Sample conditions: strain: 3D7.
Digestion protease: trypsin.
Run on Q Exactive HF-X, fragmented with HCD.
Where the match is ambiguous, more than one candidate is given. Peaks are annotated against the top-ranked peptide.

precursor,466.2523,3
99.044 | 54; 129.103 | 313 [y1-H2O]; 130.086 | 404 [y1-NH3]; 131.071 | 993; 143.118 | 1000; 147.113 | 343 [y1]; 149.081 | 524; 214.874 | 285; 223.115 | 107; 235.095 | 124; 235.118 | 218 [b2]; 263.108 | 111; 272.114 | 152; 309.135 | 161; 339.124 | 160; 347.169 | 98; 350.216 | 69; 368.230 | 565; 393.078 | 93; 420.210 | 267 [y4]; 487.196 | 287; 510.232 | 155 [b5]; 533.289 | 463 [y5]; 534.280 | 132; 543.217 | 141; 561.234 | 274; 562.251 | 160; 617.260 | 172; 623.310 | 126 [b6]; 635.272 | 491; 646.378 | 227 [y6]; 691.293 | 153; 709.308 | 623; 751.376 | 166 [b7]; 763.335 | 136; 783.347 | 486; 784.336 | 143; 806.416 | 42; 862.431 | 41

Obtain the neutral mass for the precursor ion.
(m/z − 1.00728) × 3 = 1395.735 Da.

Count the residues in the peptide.
The peptide has 13 residues.

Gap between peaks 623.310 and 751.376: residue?
The step is 128.066; glutamine (Q) has residue mass 128.059 and matches it.

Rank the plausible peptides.
HPSSTLQILGSEK
Probability correct: 99%

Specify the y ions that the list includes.
y1, y4, y5 and y6.

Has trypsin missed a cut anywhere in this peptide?
It has none.